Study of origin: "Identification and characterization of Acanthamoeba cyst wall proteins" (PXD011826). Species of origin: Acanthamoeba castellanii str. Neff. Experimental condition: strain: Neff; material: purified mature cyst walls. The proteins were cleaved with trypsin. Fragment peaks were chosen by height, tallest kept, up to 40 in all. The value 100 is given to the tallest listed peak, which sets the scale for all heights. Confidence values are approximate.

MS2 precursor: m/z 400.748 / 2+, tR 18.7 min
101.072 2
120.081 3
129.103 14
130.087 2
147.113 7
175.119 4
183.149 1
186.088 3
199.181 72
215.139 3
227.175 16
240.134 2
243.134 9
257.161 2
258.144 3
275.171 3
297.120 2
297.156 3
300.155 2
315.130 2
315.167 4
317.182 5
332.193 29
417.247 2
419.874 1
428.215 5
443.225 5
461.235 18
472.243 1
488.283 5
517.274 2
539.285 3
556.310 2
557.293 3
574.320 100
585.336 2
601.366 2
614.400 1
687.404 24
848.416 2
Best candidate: LLLEGQK
Chance of being right: 0.99
Modifications: none
Formula: C36H65N9O11
Calculated monoisotopic mass: 799.4804 Da
Species: Acanthamoeba castellanii
Precursor neutral mass: 799.481 Da
Peptide ends: one end was not made by the enzyme
Annotated peaks:
imm(Q) 101.072
y1-H2O 129.103
y1-NH3 130.087
y1 147.113
internal GQ 186.088
a2 199.181
internal LE-CO 215.139
b2 227.175
internal LE 243.134
y2-H2O 257.161
y2-NH3 258.144
y2 275.171
internal EGQ-H2O 297.120
internal LEG 300.155
internal EGQ 315.130
y3-NH3 315.167
y3 332.193
internal LEGQ 428.215
y4-H2O 443.225
y4 461.235
y5-H2O 556.310
y5-NH3 557.293
y5 574.320
y6 687.404